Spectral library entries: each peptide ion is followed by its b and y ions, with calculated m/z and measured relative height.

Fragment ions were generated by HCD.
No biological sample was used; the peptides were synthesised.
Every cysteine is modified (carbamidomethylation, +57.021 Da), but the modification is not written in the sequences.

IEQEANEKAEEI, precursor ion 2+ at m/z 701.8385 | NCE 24
    productMz: 636.29, intensity: 100, label: b(11)(2+)
    productMz: 243.13, intensity: 93, label: b(2)
    productMz: 580.78, intensity: 63, label: y(10)(2+)
    productMz: 1142.53, intensity: 62, label: b(10)
    productMz: 571.77, intensity: 61, label: b(10)(2+)
    productMz: 1032.48, intensity: 38, label: y(9)
    productMz: 1160.54, intensity: 38, label: y(10)
    productMz: 903.44, intensity: 37, label: y(8)
    productMz: 832.40, intensity: 30, label: y(7)
    productMz: 1271.57, intensity: 26, label: b(11)
    productMz: 261.14, intensity: 24, label: y(2)
    productMz: 371.19, intensity: 24, label: b(3)
    productMz: 1013.49, intensity: 18, label: b(9)
    productMz: 500.24, intensity: 17, label: b(4)
    productMz: 814.36, intensity: 16, label: b(7)
    productMz: 589.32, intensity: 15, label: y(5)
    productMz: 132.10, intensity: 14, label: y(1)
    productMz: 571.27, intensity: 14, label: b(5)
    productMz: 645.30, intensity: 14, label: y(11)(2+)
    productMz: 718.36, intensity: 11, label: y(6)
    productMz: 1289.59, intensity: 8, label: y(11)
    productMz: 390.19, intensity: 7, label: y(3)
    productMz: 685.32, intensity: 7, label: b(6)
    productMz: 942.45, intensity: 7, label: b(8)
    productMz: 461.22, intensity: 5, label: y(4)
    productMz: 507.25, intensity: 5, label: b(9)(2+)

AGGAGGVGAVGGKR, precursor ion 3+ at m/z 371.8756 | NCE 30
    productMz: 644.38, intensity: 100, label: y(7)
    productMz: 417.26, intensity: 48, label: y(4)
    productMz: 129.07, intensity: 40, label: b(2)
    productMz: 429.25, intensity: 35, label: y(10)(2+)
    productMz: 516.33, intensity: 32, label: y(5)
    productMz: 186.09, intensity: 29, label: b(3)
    productMz: 322.70, intensity: 23, label: y(7)(2+)
    productMz: 372.23, intensity: 18, label: y(8)(2+)
    productMz: 587.36, intensity: 15, label: y(6)
    productMz: 857.50, intensity: 15, label: y(10)
    productMz: 400.74, intensity: 13, label: y(9)(2+)
    productMz: 175.12, intensity: 12, label: y(1)
    productMz: 800.47, intensity: 12, label: y(9)
    productMz: 493.28, intensity: 10, label: y(12)(2+)
    productMz: 521.79, intensity: 10, label: y(13)(2+)
    productMz: 743.45, intensity: 9, label: y(8)
    productMz: 464.77, intensity: 8, label: y(11)(2+)
    productMz: 258.67, intensity: 5, label: y(5)(2+)

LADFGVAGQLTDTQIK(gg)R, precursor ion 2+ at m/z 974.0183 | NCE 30
    productMz: 1344.72, intensity: 100, label: y(11)
    productMz: 1273.69, intensity: 91, label: y(10)
    productMz: 975.52, intensity: 66, label: y(7)
    productMz: 1088.61, intensity: 53, label: y(8)
    productMz: 759.45, intensity: 37, label: y(5)
    productMz: 300.16, intensity: 31, label: b(3)
    productMz: 874.47, intensity: 26, label: y(6)
    productMz: 603.31, intensity: 23, label: b(6)
    productMz: 504.25, intensity: 22, label: b(5)
    productMz: 1216.66, intensity: 22, label: y(9)
    productMz: 417.26, intensity: 20, label: y(2)
    productMz: 1500.81, intensity: 20, label: y(13)
    productMz: 175.12, intensity: 15, label: y(1)
    productMz: 1443.79, intensity: 13, label: y(12)
    productMz: 674.35, intensity: 11, label: b(7)
    productMz: 824.44, intensity: 9, label: y(14)(2+)
    productMz: 530.34, intensity: 8, label: y(3)
    productMz: 859.43, intensity: 8, label: b(9)
    productMz: 185.13, intensity: 7, label: b(2)
    productMz: 658.40, intensity: 7, label: y(4)
    productMz: 881.96, intensity: 6, label: y(15)(2+)
    productMz: 672.87, intensity: 5, label: y(11)(2+)
    productMz: 750.91, intensity: 5, label: y(13)(2+)
    productMz: 972.51, intensity: 5, label: b(10)
    productMz: 447.22, intensity: 4, label: b(4)
    productMz: 637.35, intensity: 4, label: y(10)(2+)
    productMz: 917.48, intensity: 4, label: y(16)(2+)
    productMz: 731.37, intensity: 3, label: b(8)
    productMz: 722.40, intensity: 2, label: y(12)(2+)
    productMz: 1647.88, intensity: 2, label: y(14)

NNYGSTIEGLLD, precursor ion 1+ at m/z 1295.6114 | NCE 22
    productMz: 1049.49, intensity: 100, label: b(10)
    productMz: 1162.57, intensity: 85, label: b(11)
    productMz: 879.38, intensity: 43, label: b(8)
    productMz: 750.34, intensity: 27, label: b(7)
    productMz: 1067.53, intensity: 21, label: y(10)
    productMz: 936.41, intensity: 19, label: b(9)
    productMz: 904.46, intensity: 17, label: y(9)
    productMz: 659.36, intensity: 15, label: y(6)
    productMz: 760.41, intensity: 11, label: y(7)
    productMz: 546.28, intensity: 8, label: y(5)
    productMz: 637.26, intensity: 8, label: b(6)
    productMz: 847.44, intensity: 5, label: y(8)
    productMz: 1181.57, intensity: 5, label: y(11)
    productMz: 536.21, intensity: 3, label: b(5)
    productMz: 392.16, intensity: 2, label: b(3)
    productMz: 449.18, intensity: 2, label: b(4)
    productMz: 229.09, intensity: 1, label: b(2)

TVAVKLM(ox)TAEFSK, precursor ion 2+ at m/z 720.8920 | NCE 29
    productMz: 272.16, intensity: 100, label: b(3)
    productMz: 620.83, intensity: 77, label: y(11)(2+)
    productMz: 201.12, intensity: 56, label: b(2)
    productMz: 942.46, intensity: 51, label: y(8)
    productMz: 1070.56, intensity: 46, label: y(9)
    productMz: 585.32, intensity: 30, label: y(10)(2+)
    productMz: 234.14, intensity: 29, label: y(2)
    productMz: 381.21, intensity: 29, label: y(3)
    productMz: 535.78, intensity: 29, label: y(9)(2+)
    productMz: 371.23, intensity: 26, label: b(4)
    productMz: 829.38, intensity: 26, label: y(7)
    productMz: 1240.66, intensity: 24, label: y(11)
    productMz: 147.11, intensity: 19, label: y(1)
    productMz: 682.34, intensity: 17, label: y(6)
    productMz: 612.41, intensity: 15, label: b(6)
    productMz: 1169.62, intensity: 13, label: y(10)
    productMz: 510.26, intensity: 10, label: y(4)
    productMz: 670.37, intensity: 10, label: y(12)(2+)
    productMz: 1060.57, intensity: 10, label: b(10)
    productMz: 581.29, intensity: 9, label: y(5)
    productMz: 759.44, intensity: 5, label: b(7)
    productMz: 499.32, intensity: 4, label: b(5)
    productMz: 931.53, intensity: 4, label: b(9)
    productMz: 1207.64, intensity: 4, label: b(11)
    productMz: 1294.67, intensity: 4, label: b(12)
    productMz: 530.79, intensity: 3, label: b(10)(2+)
    productMz: 647.84, intensity: 3, label: b(12)(2+)

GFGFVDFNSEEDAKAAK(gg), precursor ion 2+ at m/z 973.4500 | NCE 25
    productMz: 1438.64, intensity: 100, label: y(12)
    productMz: 261.16, intensity: 77, label: y(1)
    productMz: 1176.55, intensity: 77, label: y(10)
    productMz: 1062.51, intensity: 57, label: y(9)
    productMz: 1323.62, intensity: 53, label: y(11)
    productMz: 871.41, intensity: 45, label: y(15)(2+)
    productMz: 409.19, intensity: 43, label: b(4)
    productMz: 332.19, intensity: 39, label: y(2)
    productMz: 508.26, intensity: 38, label: b(5)
    productMz: 403.23, intensity: 36, label: y(3)
    productMz: 1537.71, intensity: 35, label: y(13)
    productMz: 262.12, intensity: 31, label: b(3)
    productMz: 602.36, intensity: 29, label: y(5)
    productMz: 846.43, intensity: 28, label: y(7)
    productMz: 975.47, intensity: 28, label: y(8)
    productMz: 531.32, intensity: 27, label: y(4)
    productMz: 1685.74, intensity: 25, label: b(16)
    productMz: 717.39, intensity: 23, label: y(6)
    productMz: 769.36, intensity: 23, label: y(13)(2+)
    productMz: 770.35, intensity: 23, label: b(7)
    productMz: 623.28, intensity: 20, label: b(6)
    productMz: 842.89, intensity: 18, label: y(14)(2+)
    productMz: 205.10, intensity: 17, label: b(2)
    productMz: 1614.71, intensity: 14, label: b(15)
    productMz: 944.94, intensity: 10, label: y(16)(2+)
    productMz: 843.38, intensity: 9, label: b(16)(2+)
    productMz: 884.39, intensity: 9, label: b(8)
    productMz: 1344.54, intensity: 9, label: b(12)
    productMz: 1543.67, intensity: 9, label: b(14)
    productMz: 719.83, intensity: 7, label: y(12)(2+)
    productMz: 1229.51, intensity: 6, label: b(11)
    productMz: 1415.57, intensity: 6, label: b(13)
    productMz: 971.43, intensity: 5, label: b(9)
    productMz: 1100.47, intensity: 4, label: b(10)
    productMz: 807.86, intensity: 2, label: b(15)(2+)
    productMz: 1741.80, intensity: 2, label: y(15)

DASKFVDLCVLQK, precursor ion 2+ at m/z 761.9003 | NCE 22
    productMz: 1121.60, intensity: 100, label: y(9)
    productMz: 875.47, intensity: 72, label: y(7)
    productMz: 974.53, intensity: 66, label: y(8)
    productMz: 760.44, intensity: 65, label: y(6)
    productMz: 763.36, intensity: 65, label: b(7)
    productMz: 704.39, intensity: 57, label: y(12)(2+)
    productMz: 668.87, intensity: 50, label: y(11)(2+)
    productMz: 648.34, intensity: 45, label: b(6)
    productMz: 549.27, intensity: 37, label: b(5)
    productMz: 876.45, intensity: 35, label: b(8)
    productMz: 625.35, intensity: 30, label: y(10)(2+)
    productMz: 402.20, intensity: 29, label: b(4)
    productMz: 647.35, intensity: 24, label: y(5)
    productMz: 1248.63, intensity: 23, label: b(11)
    productMz: 275.17, intensity: 22, label: y(2)
    productMz: 388.26, intensity: 22, label: y(3)
    productMz: 1135.55, intensity: 21, label: b(10)
    productMz: 147.11, intensity: 17, label: y(1)
    productMz: 1376.69, intensity: 12, label: b(12)
    productMz: 487.32, intensity: 6, label: y(4)
    productMz: 568.28, intensity: 6, label: b(10)(2+)
    productMz: 624.82, intensity: 5, label: b(11)(2+)
    productMz: 274.10, intensity: 4, label: b(3)